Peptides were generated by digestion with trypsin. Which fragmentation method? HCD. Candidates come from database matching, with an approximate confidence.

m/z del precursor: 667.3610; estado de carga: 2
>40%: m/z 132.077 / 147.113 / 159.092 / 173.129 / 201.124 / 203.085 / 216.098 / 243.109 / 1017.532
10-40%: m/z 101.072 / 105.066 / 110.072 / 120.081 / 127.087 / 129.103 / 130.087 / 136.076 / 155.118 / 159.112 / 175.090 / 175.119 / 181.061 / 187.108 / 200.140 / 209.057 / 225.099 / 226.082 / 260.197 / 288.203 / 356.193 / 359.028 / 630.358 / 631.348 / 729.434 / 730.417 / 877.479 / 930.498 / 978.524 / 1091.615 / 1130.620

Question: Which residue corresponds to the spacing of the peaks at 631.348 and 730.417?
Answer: The spacing of 99.069 matches valine (V), whose residue mass is 99.068.

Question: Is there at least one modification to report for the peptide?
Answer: No, there is none to report.

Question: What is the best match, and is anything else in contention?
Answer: NQITFVNDLAAK
Confidence: 0.99

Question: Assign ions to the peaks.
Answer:
| m/z | ion |
|---|---|
| 243.109 | b2 |
| 201.124 | y2-NH3 |
| 147.113 | y1 |
| 978.524 | y9 |
| 226.082 | b2-NH3 |
| 120.081 | imm(F) |
| 101.072 | imm(Q) |
| 129.103 | y1-H2O |
| 877.479 | y8 |
| 200.140 | y2-H2O |
| 730.417 | y7 |
| 631.348 | y6 |
| 1091.615 | y10 |
| 130.087 | y1-NH3 |
| 356.193 | b3 |
| 225.099 | b2-H2O |

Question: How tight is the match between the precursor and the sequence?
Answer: Against the calculated m/z of 667.3592, the error is +2.8 ppm.

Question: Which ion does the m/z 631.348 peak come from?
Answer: That peak, m/z 631.348, is y6: the last 6 residues (NDLAAK), charge 1+.

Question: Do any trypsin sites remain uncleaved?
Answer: None.